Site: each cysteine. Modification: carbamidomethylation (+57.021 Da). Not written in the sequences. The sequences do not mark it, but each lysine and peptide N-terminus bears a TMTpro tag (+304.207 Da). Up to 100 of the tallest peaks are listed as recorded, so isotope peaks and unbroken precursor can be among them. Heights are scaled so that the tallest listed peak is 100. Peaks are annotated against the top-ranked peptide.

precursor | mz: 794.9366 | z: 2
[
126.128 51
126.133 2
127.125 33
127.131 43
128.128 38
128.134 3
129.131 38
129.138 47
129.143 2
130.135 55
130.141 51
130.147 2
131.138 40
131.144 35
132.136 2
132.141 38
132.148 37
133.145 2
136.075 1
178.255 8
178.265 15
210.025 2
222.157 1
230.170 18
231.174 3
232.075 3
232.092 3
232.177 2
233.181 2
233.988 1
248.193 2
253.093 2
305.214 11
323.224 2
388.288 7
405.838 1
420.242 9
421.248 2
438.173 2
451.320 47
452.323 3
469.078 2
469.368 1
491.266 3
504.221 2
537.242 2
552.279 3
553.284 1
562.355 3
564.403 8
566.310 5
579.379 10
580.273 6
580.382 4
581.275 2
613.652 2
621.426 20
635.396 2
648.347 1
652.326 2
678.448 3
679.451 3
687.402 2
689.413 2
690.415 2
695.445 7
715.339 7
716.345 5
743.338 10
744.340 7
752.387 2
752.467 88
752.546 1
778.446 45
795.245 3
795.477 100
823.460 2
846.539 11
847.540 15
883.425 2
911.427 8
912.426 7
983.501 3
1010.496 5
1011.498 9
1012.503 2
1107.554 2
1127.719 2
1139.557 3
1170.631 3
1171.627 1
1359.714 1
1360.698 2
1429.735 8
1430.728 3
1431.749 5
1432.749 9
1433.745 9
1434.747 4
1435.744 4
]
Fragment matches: 451.320 [y(1) +K]; 579.379 [y(2) +Q]; 678.448 [y(3) +V]; 846.539 [y(5) +PA]; 420.242 [b(1) +D]; 580.273 [b(2) +C]; 743.338 [b(3) +Y]; 911.427 [b(5) +PA]; 1010.496 [b(6) +V]; 562.355 [y(2)-17]; 552.279 [a(2)]; 715.339 [a(3)]; 136.075 [imm Y]; 305.214 [intact tag]; 126.128 [reporter ion]; 126.133 [reporter ion]; 127.125 [reporter ion]; 127.131 [reporter ion]; 128.128 [reporter ion]; 128.134 [reporter ion]; 129.131 [reporter ion]; 129.138 [reporter ion]; 129.143 [reporter ion]; 130.135 [reporter ion]; 130.141 [reporter ion]; 130.147 [reporter ion]; 131.138 [reporter ion]; 131.144 [reporter ion]; 132.136 [reporter ion]; 132.141 [reporter ion]; 132.148 [reporter ion]; 133.145 [reporter ion]; 421.248 [b(1)+i]; 452.323 [y(1)+i]; 553.284 [a(2)+i]; 580.382 [y(2)+i]; 581.275 [b(2)+i]; 716.345 [a(3)+i]; 744.340 [b(3)+i]; 912.426 [b(5)+i]
Top hit: DCYPAVQK (prob. 99%)
Modifications: only the fixed ones
Chemical formula: C58[13C]14H115N13[15N]4O20S
Precursor error: +0.7 ppm
Matched intensity: 59%
Backbone bonds with an ion: 6 of 7
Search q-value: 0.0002
Organism: Mus musculus
Observed mass: 1587.859 Da
Order not shown by the fragments: P4-A5

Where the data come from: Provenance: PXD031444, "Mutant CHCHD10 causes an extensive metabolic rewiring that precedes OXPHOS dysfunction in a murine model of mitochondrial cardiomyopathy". Sampled organism(s): Mus musculus. The sample: material: heart. Peptides were generated by digestion with trypsin. Mass spectrometer Orbitrap Fusion Lumos, fragmentation HCD.